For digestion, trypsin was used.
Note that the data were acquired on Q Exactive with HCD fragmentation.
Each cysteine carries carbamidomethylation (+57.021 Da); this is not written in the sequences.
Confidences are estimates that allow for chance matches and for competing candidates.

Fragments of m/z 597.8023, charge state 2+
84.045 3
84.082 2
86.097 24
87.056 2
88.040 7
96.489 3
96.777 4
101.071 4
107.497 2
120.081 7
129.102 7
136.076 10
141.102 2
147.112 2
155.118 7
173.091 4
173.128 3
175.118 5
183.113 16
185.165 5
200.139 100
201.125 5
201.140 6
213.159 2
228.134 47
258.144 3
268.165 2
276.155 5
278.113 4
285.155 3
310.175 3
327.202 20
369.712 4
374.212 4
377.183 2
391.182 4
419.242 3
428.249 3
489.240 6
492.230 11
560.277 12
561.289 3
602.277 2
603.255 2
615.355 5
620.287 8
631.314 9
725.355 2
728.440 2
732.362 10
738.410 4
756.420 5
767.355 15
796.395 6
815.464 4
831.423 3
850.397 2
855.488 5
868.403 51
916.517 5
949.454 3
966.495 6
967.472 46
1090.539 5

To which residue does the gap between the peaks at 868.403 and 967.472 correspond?
Here the gap is 99.069, a match for valine (V) with its residue mass of 99.068.

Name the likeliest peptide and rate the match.
NLVTFQTDEK [0.99]

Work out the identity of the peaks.
84.045 is immonium E-H2O, 84.082 is immonium K-NH3, 86.097 is immonium L/I, 87.056 is a1+, 88.040 is immonium D, 101.071 is immonium Q, 120.081 is immonium F, 129.102 is y1-H2O+, 147.112 is y1+, 185.165 is internal LV-CO, 200.139 is a2+, 213.159 is internal LV, 228.134 is b2+, 258.144 is y2-H2O+, 276.155 is y2+, 310.175 is b3-NH3+, 327.202 is b3+, 377.183 is internal TFQ, 391.182 is y3+, 428.249 is b4+, 492.230 is y4+, 602.277 is y5-H2O+, 603.255 is y5-NH3+, 620.287 is y5+, 767.355 is y6+, 850.397 is y7-H2O+, 868.403 is y7+, 949.454 is y8-H2O+, 967.472 is y8+

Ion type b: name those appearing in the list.
b2, b3 and b4.

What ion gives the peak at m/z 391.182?
Peak m/z 391.182 -> y3+: the last 3 residues (DEK), charge 1+.